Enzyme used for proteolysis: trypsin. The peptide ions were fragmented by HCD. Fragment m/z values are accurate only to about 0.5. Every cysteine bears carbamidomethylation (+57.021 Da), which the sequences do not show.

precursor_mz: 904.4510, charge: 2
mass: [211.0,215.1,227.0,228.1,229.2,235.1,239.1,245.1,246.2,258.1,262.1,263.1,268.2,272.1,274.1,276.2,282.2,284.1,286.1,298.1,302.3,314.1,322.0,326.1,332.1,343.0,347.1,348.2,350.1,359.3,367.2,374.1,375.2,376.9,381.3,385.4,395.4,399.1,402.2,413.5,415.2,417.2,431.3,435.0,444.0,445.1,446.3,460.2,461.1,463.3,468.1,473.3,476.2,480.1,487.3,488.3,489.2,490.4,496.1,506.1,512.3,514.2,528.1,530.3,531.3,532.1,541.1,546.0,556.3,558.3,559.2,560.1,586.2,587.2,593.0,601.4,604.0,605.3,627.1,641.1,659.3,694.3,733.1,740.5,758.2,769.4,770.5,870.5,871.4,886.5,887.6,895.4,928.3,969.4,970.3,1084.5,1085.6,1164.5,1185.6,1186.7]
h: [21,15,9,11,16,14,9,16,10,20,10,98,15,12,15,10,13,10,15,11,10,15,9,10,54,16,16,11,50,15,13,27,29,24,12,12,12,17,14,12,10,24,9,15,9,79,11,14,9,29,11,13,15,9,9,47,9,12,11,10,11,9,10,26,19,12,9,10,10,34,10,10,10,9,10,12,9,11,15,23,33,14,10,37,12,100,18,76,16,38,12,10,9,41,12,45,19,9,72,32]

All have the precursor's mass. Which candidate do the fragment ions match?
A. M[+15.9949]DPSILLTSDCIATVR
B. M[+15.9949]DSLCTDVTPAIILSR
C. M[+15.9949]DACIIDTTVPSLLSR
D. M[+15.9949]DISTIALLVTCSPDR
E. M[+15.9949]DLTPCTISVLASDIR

Option B.

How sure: near certain
Identified fragments: 235.1 a2, 262.1 y2, 263.1 b2, 322.0 a3, 332.1 b3-H2O, 350.1 b3, 375.2 y3, 445.1 b4-H2O, 446.3 b4-H2O 13C, 463.3 b4, 488.3 y4, 489.2 y4 13C, 601.4 y5, 769.4 y7, 770.5 y7 13C, 870.5 y8, 871.4 y8 13C, 895.4 parent-H2O^2+, 969.4 y9, 970.3 y9 13C, 1084.5 y10, 1085.6 y10 13C, 1185.6 y11, 1186.7 y11 13C